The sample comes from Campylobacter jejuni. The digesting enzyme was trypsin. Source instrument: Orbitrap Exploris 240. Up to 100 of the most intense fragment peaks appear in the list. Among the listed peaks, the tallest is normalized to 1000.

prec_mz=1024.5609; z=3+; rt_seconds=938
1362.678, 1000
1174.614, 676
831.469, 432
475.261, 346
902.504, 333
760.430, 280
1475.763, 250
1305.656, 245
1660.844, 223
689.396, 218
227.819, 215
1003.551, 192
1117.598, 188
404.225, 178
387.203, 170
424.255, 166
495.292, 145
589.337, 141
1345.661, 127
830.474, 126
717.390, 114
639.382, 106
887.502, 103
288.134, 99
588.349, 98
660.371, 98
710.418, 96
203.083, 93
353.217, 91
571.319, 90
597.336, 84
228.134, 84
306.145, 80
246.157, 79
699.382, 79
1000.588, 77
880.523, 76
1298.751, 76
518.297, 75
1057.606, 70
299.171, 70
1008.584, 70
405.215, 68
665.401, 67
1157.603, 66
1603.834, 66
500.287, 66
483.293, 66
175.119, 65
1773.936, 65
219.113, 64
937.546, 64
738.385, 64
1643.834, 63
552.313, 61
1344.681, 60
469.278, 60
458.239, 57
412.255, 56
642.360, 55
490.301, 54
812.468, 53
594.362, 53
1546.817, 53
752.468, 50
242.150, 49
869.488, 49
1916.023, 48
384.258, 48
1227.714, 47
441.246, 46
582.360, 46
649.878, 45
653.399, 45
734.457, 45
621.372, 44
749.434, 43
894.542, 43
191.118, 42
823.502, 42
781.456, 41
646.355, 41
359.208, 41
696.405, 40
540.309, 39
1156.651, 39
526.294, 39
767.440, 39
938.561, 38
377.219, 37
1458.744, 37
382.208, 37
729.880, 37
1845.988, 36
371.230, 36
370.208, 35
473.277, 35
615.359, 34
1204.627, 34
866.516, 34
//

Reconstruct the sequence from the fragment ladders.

Precursor neutral mass is 3070.661 Da (m/z 1024.5609, charge state 3+).

y series, read from the C-terminus, beginning at water plus a proton (19.018):
y1 175.119: +156.101 = R
y2 246.157: +71.038 = A
y4 404.225: +158.068 = a gap that could be A + S, or G + T
y5 475.261: +71.036 = A
y6 588.349: +113.088 = L/I
y7 689.396: +101.047 = T
y8 760.430: +71.034 = A
y9 831.469: +71.039 = A
y10 902.504: +71.035 = A
y11 1003.551: +101.047 = T
y12 1117.598: +114.047 = N
y13 1174.614: +57.016 = G
y14 1305.656: +131.042 = M
y15 1362.678: +57.022 = G
y16 1475.763: +113.085 = L/I
y17 1546.817: +71.054 = A
y18 1603.834: +57.017 = G
y19 1660.844: +57.010 = G
y20 1773.936: +113.092 = L/I
y22 1916.023: +142.087 = possibly A + A
Last y ion to MH+: 1155.65 = a gap (residues unknown)

From the N-terminus, the b series, with one proton (1.007) as its origin:
b2 219.113: +218.106 = a gap that could be A + F
b3 306.145: +87.032 = S
b4 405.215: +99.070 = V
b5 518.297: +113.082 = L/I
b6 589.337: +71.040 = A
b7 660.371: +71.034 = A
b8 717.390: +57.019 = G
b9 830.474: +113.084 = L/I
b10 887.502: +57.028 = G
b11 1000.588: +113.086 = L/I
b12 1057.606: +57.018 = G
b14 1227.714: +170.108 = a gap that could be A + V, or G + L/I
b15 1298.751: +71.037 = A

Between the cleavages of b 1057.606 and y 1916.023, by the precursor mass: 99.05 = V
Between the cleavages of b 1227.714 and y 1916.023, by the precursor mass: 71.06 = A

Reading, N- to C-terminus: <gap 218.106>SVLAAGLGLGVAALGGALGMGNTAAATLA<gap 158.068>AR (unresolved stretches are given as masses). Any L could be I.

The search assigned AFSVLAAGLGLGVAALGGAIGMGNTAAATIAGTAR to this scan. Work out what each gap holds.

- AF: calculated 218.106, observed 218.106
- GT: calculated 158.069, observed 158.068
Calculated mass 3070.660 Da; observed 3070.661 Da.

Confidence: almost certain, 99%
Matched peaks:
y15 1362.678
y13 1174.614
y9 831.469
y5 475.261
y10 902.504
y8 760.430
y16 1475.763
y14 1305.656
y19 1660.844
y7 689.396
y11 1003.551
y12 1117.598
y4 404.225
b4-H2O 387.203
b6 589.337
y15-NH3 1345.661
b9 830.474
b8 717.390
b10 887.502
b3-H2O 288.134
y6 588.349
b7 660.371
b6-H2O 571.319
internal GLG 228.134
b3 306.145
y2 246.157
b8-H2O 699.382
b11 1000.588
b15 1298.751
b5 518.297
b12 1057.606
internal AGLG 299.171
b4 405.215
y13-NH3 1157.603
y18 1603.834
b5-H2O 500.287
y1 175.119
y20 1773.936
b2 219.113
y16^2+ 738.385
y19-NH3 1643.834
y15-H2O 1344.681
y5-NH3 458.239
b7-H2O 642.360
a5 490.301
b9-H2O 812.468
y17 1546.817
internal AGL 242.150
b10-H2O 869.488
y22 1916.023
b14 1227.714
a2 191.118
a4 377.219
y16-NH3 1458.744
y16-NH3^2+ 729.880
internal SVLA 371.230